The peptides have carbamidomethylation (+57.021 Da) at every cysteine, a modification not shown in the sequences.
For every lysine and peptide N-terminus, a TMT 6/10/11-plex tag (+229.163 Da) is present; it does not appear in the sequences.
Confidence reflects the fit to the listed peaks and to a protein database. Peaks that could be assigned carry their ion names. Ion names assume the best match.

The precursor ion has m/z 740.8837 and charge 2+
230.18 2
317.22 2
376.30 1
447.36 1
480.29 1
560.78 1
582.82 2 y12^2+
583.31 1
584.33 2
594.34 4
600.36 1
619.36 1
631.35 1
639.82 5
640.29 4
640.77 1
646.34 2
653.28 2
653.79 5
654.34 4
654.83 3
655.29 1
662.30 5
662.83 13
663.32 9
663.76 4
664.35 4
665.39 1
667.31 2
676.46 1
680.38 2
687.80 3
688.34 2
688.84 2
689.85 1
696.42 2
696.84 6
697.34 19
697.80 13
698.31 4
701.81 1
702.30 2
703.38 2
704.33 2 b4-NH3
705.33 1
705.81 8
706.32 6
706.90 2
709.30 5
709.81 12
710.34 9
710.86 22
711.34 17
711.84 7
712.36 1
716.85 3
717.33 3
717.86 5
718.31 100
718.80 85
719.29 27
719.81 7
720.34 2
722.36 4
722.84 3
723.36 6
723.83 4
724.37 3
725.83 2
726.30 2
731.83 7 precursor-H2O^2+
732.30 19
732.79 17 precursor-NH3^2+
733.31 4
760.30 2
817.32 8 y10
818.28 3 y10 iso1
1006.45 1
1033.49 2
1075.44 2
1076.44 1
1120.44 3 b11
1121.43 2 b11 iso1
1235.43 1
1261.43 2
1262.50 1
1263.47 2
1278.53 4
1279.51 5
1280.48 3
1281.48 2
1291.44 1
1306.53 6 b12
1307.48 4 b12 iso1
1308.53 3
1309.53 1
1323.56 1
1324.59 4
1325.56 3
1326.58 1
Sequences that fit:
  SYR[+28.0313]GGGGGGGGWR [40%]
Observed mass: 1479.753 Da

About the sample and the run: Species in the dataset: Homo sapiens and Bos taurus. The sample: strain: HEK293T; material: cultured cells; extract: tryptic peptides, high-pH reversed-phase fraction; fraction: 14. The digestion used trypsin. Tandem mass spectra were obtained on Orbitrap Fusion Lumos by means of CID fragmentation. The fragment scans are low resolution (about ±0.5 m/z).